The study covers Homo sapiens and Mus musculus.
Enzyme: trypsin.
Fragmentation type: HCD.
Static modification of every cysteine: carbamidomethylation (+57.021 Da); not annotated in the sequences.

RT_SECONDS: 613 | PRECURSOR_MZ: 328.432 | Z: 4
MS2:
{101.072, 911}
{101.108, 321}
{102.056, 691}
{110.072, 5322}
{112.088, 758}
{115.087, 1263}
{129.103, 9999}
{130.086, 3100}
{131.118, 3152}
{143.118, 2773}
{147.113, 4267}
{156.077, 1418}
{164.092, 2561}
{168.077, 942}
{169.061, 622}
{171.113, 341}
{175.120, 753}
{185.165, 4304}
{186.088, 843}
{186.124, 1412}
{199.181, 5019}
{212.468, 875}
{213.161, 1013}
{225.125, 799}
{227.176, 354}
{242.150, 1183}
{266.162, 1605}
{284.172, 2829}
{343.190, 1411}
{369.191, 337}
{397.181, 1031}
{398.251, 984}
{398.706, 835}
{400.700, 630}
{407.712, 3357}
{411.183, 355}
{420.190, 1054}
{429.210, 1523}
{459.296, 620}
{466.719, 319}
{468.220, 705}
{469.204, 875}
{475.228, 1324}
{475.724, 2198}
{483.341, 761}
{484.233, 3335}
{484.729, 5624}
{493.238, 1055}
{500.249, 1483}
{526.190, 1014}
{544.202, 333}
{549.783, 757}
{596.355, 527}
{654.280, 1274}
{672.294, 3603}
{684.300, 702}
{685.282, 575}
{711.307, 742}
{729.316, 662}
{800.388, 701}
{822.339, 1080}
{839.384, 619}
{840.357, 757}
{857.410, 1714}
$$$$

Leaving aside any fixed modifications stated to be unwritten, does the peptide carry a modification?
Negative.

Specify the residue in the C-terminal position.
K = lysine.

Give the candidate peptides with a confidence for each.
1. VLLQGKGDSEHK (near certain)

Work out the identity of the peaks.
imm(Q) = 101.072; imm(K) = 101.108; imm(E) = 102.056; imm(H) = 110.072; y1-H2O+ = 129.103; y1-NH3+ = 130.086; y1+ = 147.113; a2+ = 185.165; int(QG) = 186.088; int(GK) = 186.124; int(LL-CO) = 199.181; b2+ = 213.161; int(LL) = 227.176; int(LQ) = 242.150; y2-H2O+ = 266.162; y2+ = 284.172; y7++ = 400.700; y8++ = 429.210; y9-H2O++ = 484.233; y9-NH3++ = 484.729; y9++ = 493.238; y4+ = 500.249; y10++ = 549.783; y6-H2O+ = 654.280; y6+ = 672.294; y7+ = 800.388; y8+ = 857.410